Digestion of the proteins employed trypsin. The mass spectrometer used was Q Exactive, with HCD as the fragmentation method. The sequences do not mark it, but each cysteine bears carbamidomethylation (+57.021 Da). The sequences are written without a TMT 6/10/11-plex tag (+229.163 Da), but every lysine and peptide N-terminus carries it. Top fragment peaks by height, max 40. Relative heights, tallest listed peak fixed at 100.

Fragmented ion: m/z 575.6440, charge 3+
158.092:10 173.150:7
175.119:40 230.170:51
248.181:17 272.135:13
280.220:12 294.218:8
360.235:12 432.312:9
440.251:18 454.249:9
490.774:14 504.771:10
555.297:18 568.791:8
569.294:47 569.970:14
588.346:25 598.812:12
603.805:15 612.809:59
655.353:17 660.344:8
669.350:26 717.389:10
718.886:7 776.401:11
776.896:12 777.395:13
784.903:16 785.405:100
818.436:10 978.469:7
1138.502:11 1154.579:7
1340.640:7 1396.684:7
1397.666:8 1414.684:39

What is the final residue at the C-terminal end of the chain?
Arginine, R.

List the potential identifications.
KCCTESLVNR (0.99)

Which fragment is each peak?
  158.092 y(1)-NH3
  175.119 y(1)
  230.170 tag ion
  272.135 y(2)-NH3
  294.218 b(1) 2+
  454.249 b(3) 2+
  504.771 b(4) 2+
  569.294 b(5) 2+
  569.970 parent-NH3 3+
  588.346 y(5)
  603.805 b(6)-H2O 2+
  612.809 b(6) 2+
  660.344 b(7)-H2O 2+
  669.350 b(7) 2+
  717.389 y(6)
  718.886 b(8) 2+
  818.436 y(7)
  978.469 y(8)
  1138.502 y(9)